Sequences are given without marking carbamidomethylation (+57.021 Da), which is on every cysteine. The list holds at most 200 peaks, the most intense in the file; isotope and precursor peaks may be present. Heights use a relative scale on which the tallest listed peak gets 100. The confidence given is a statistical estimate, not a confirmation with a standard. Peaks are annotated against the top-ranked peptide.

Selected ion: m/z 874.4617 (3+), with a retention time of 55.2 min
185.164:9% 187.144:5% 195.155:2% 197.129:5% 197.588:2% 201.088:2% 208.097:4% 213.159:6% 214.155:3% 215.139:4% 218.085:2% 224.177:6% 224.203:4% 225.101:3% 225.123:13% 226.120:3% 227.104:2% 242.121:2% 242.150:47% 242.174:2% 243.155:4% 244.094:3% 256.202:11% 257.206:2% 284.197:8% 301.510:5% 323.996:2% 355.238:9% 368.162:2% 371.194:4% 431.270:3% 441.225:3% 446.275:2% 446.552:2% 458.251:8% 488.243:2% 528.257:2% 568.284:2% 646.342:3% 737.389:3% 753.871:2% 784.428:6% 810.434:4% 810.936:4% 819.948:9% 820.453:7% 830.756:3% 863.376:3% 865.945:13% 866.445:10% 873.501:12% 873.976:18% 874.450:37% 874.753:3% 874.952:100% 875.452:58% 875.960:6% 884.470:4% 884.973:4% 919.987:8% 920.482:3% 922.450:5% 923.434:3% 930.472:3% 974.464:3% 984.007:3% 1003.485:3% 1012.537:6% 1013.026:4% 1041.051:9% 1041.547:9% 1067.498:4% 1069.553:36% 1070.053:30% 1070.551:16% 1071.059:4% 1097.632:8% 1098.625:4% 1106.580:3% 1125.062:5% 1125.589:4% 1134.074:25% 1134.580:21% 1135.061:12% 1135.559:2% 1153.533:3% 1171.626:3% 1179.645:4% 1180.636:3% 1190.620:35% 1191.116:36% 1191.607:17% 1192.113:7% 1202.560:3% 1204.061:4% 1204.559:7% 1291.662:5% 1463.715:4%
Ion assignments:
  446.275 y4
  646.342 y6 +AE
  1097.632 y11
  784.428 y16++
  819.948 y17++ +A
  884.470 y18++ +E
  919.987 y19++ +A
  984.007 y20++ +Q
  1012.537 y21++ +G
  1041.051 y22++ +G
  1069.553 y23++ +G
  1134.074 y24++ +E
  1190.620 y25++ +L
  242.150 b2 +LQ
  355.238 b3 +L
  1125.062 y24-H2O++
  225.123 b2-NH3
  753.871 b16-H2O++
  214.155 a2
  201.088 int AE
  226.120 int PAG
  227.104 int EP
  244.094 int EGG
  284.197 int GLL
  371.194 int QLE
  243.155 b2 M+1
  820.453 y17++ M+1
  884.973 y18++ M+1
  920.482 y19++ M+1
  1041.547 y22++ M+1
  1070.053 y23++ M+1
  1070.551 y23++ M+2
  1071.059 y23++ M+3
  1134.580 y24++ M+1
  1191.116 y25++ M+1
  1191.607 y25++ M+2
  1192.113 y25++ M+3
Match: LQLEGGGQAEAGAGREPAGLLAELSAR
How sure: 0.99
Modified residues: none
Formula: C110H185N35O39
Mass error: +2.4 ppm
Backbone bonds with an ion: 13 of 26
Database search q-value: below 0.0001
Order not fixed by the main ion series: L1-Q2, G12-E16, P17-L21, A22-E23, L24-R27

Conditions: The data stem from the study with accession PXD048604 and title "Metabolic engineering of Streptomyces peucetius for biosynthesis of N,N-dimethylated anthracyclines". The sample material stems from Streptomyces peucetius subsp. caesius. enzyme=trypsin. Acquisition details: instrument Q Exactive HF, fragmentation HCD.